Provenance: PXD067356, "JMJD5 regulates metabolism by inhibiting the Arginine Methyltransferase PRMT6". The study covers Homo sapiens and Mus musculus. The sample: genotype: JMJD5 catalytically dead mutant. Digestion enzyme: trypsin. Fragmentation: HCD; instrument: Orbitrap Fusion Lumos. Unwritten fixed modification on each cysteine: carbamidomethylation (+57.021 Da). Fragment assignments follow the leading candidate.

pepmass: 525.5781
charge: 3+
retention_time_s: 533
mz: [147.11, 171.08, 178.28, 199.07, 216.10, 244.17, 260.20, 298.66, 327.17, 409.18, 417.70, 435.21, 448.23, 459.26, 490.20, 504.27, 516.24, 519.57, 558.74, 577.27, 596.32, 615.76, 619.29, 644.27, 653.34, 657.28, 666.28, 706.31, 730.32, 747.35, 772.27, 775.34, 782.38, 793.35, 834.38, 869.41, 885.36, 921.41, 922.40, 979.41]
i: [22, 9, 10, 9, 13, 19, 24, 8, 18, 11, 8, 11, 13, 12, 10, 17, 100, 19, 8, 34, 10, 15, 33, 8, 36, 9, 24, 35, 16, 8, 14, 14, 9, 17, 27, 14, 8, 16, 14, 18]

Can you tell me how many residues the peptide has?
The peptide has 14 residues.

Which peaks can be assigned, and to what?
147.11 y(1) +K | 244.17 y(2) +P | 459.26 y(4) +NT | 596.32 y(5) +H | 298.66 y(5)^2+ | 653.34 y(6) +G | 327.17 y(6)^2+ | 782.38 y(7) +E | 869.41 y(8) +S | 435.21 y(8)^2+ | 448.23 b(4) | 577.27 b(5) +E | 706.31 b(6) +E | 793.35 b(7) +S | 922.40 b(8) +E | 979.41 b(9) +G | 558.74 b(10)^2+ +H | 615.76 b(11)^2+ +N | 666.28 b(12)^2+ +T | 775.34 b(7)-H2O | 657.28 b(12)-H2O^2+ | 519.57 prec-H2O^3+ | 216.10 internal NT

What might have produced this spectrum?
ARGYEESEGHNTPK (very strong)

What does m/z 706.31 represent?
It is b(6) at m/z 706.31: the first 6 residues (ARGYEE), charge 1+.

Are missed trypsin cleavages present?
Cleavage did not occur after R2; the total is 1.

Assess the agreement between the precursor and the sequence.
The m/z calculates to 525.5780, so the error is +0.2 ppm.